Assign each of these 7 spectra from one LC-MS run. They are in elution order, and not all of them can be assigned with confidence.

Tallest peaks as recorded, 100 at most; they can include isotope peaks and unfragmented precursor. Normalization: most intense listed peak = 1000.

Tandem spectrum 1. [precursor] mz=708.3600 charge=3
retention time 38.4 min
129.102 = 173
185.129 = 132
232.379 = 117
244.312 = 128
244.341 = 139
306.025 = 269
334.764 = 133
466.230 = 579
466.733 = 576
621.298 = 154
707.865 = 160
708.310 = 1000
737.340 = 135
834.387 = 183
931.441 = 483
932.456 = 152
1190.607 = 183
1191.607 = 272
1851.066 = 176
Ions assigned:
y7: 737.34
y8: 834.39
y9: 931.44
y9(2+): 466.23
b9: 1190.61
y9(2+) iso1: 466.73
b9 iso1: 1191.61
Plausible peptides:
* KREYIEELEPPTDSSTAR picked at isotope +2, 60%
* other, 40%

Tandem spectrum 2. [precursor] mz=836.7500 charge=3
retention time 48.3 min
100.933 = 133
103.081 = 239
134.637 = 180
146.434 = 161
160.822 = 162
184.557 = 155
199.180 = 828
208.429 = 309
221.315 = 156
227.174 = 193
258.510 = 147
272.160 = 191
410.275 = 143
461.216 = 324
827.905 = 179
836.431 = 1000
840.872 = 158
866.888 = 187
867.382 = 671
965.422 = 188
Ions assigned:
y4: 461.22
y7: 867.38
y15(2+): 866.89
b2: 227.17
a2: 199.18
ITG internal: 272.16
Plausible peptides:
* LITGIIYPQNKDGEPEYNPC(+57.02)GK picked at isotope +2, 50%
* LITGIIYPQNKDGEPEYN(+0.98)PC(+57.02)GK picked at isotope +1, 10%
* other, 40%
Deamidation and a 13C precursor both add about 1 Da.

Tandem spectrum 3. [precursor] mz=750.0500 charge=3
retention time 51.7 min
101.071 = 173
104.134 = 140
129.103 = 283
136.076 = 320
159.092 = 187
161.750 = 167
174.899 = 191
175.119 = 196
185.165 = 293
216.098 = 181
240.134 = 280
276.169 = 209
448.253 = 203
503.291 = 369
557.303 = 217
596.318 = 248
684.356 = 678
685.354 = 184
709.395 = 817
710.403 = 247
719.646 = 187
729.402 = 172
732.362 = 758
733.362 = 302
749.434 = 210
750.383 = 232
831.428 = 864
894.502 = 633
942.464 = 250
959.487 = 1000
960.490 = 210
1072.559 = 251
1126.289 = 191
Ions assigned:
y1: 175.12
y4: 503.29
y6: 732.36
y7: 831.43
y8: 959.49
y9: 1072.56
b4: 557.30
y8-NH3: 942.46
b2-H2O: 240.13
QS internal: 216.10
immonium Q: 101.07
immonium W: 159.09
y6 iso1: 733.36
y8 iso1: 960.49
Plausible peptides:
* EKIWTQEM(+15.99)LLQVNDQSLR picked at isotope +1, 75%
* EKIWTQ(+0.98)EM(+15.99)LLQVNDQSLR, 15%
Deamidation and a 13C precursor both add about 1 Da.
Taxon: Homo sapiens

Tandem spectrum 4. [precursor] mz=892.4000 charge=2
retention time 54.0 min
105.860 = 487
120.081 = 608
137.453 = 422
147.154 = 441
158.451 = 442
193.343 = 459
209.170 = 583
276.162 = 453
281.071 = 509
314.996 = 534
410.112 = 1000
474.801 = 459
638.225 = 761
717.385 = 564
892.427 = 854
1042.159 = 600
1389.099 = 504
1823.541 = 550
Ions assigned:
y6: 717.39
b2: 281.07
b3: 410.11
b5: 638.23
Plausible peptides:
* C(+39.99)HELDMQVAALQEEK, 40%
* other, 60%

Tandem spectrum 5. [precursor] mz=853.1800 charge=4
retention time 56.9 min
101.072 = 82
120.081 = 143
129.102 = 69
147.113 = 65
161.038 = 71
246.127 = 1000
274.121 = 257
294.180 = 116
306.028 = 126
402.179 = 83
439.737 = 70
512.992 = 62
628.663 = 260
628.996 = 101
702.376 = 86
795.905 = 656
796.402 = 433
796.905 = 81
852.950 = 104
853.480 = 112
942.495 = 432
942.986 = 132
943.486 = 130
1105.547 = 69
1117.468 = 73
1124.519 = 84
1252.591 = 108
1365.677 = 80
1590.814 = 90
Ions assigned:
y1: 147.11
y7: 702.38
y13: 1365.68
y15: 1590.81
y15(2+): 795.91
y18(2+): 942.50
y18(3+): 628.66
b2: 274.12
b3: 402.18
y1-H2O: 129.10
a2: 246.13
PPV internal: 294.18
immonium Q: 101.07
immonium F: 120.08
y18(3+) iso1: 629.00
y15(2+) iso1: 796.40
y15(2+) iso2: 796.91
Plausible peptides:
* C(+57.02)LQSGTLFRDEAFPPVPQSLGYKDLGPNSSK picked at isotope +1, 60%
* other, 40%

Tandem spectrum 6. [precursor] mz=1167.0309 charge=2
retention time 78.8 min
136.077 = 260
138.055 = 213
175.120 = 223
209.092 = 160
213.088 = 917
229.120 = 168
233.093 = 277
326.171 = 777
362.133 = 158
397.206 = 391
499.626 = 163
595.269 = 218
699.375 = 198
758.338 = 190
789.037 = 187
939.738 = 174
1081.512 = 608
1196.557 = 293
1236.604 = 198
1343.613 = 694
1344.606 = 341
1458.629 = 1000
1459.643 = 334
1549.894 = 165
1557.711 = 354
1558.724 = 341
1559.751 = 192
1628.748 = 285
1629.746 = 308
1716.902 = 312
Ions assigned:
y1: 175.12
y8: 1081.51
y9: 1196.56
y10: 1343.61
y11: 1458.63
y12: 1557.71
y13: 1628.75
b2-H2O: 233.09
b3-H2O: 362.13
b7-H2O: 758.34
PD internal: 213.09
PDL internal: 326.17
PDLA internal: 397.21
immonium Y: 136.08
y10 iso1: 1344.61
y11 iso1: 1459.64
y12 iso1: 1558.72
y13 iso1: 1629.75
Plausible peptides:
* YSEPDLAVDFDNFVC(+71.04)C(+57.02)LVR, 35%
* other, 65%

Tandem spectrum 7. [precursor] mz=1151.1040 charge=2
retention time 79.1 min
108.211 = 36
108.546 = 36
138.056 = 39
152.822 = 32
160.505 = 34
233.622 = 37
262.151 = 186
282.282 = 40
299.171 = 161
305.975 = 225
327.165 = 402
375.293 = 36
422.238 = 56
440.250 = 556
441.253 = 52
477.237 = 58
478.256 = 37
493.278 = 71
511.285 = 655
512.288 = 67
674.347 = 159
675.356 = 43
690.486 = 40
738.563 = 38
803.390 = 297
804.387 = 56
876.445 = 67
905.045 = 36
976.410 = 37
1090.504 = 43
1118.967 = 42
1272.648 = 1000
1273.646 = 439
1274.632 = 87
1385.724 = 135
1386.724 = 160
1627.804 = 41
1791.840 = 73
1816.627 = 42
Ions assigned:
y2: 262.15
y8: 876.45
y12: 1272.65
y13: 1385.72
b4: 327.17
b5: 440.25
b6: 511.29
b7: 674.35
b8: 803.39
b5-H2O: 422.24
b6-H2O: 493.28
a4: 299.17
LAYE internal: 477.24
b5 iso1: 441.25
b6 iso1: 512.29
b7 iso1: 675.36
b8 iso1: 804.39
y12 iso1: 1273.65
y13 iso1: 1386.72
Plausible peptides:
* (+42.01)-AGGVLAYELLPALDEVLASDSR, 40%
* other, 60%

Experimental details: The material is from Homo sapiens. Sample details: run type: fraction series; material: kidney cortex biopsy, pooled; fraction: gel slice 09. The protein sample was treated with trypsin for digestion. Instrument: Q Exactive HF.